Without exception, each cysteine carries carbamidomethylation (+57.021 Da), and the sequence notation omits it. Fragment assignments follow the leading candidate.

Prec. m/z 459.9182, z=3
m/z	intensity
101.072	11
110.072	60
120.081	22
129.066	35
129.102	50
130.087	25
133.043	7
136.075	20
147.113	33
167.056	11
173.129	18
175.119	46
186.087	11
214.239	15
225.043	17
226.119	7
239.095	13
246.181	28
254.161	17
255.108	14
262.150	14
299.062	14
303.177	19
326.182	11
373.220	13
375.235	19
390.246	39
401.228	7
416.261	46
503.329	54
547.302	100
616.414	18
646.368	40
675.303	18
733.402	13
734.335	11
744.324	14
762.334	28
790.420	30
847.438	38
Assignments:
147.113: y1 +K
390.246: y3 +SR
503.329: y4 +I
616.414: y5 +L
254.161: b2 +RP
401.228: b3 +F
675.303: b6 +CGG
762.334: b7 +S
129.102: y1-H2O
130.087: y1-NH3
373.220: y3-NH3
744.324: b7-H2O
734.335: a7
120.081: imm. F
133.043: imm. C(cam)
Proposed peptide: RPFCGGSLISRK
Match probability: 0.99
Modifications: only the fixed ones; Calculated mass: 1376.7347 Da; Intensity explained: 35%; Bonds covered: 7 of 11; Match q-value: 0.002; From protein: Uncharacterized protein (DPMN_121836, A0A9D4GNJ1); Location: 205-216; Protein's organism: Dreissena polymorpha; Peptide ends: one end was not made by the enzyme; Order taken from the database: R1-P2, C4-G6, S10-R11

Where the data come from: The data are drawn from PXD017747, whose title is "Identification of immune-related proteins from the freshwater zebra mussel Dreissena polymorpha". Species of origin: Dreissena polymorpha. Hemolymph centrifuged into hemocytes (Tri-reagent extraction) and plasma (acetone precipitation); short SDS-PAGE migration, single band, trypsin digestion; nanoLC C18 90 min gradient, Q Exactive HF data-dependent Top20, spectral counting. The digesting enzyme was trypsin. Run on Q Exactive HF.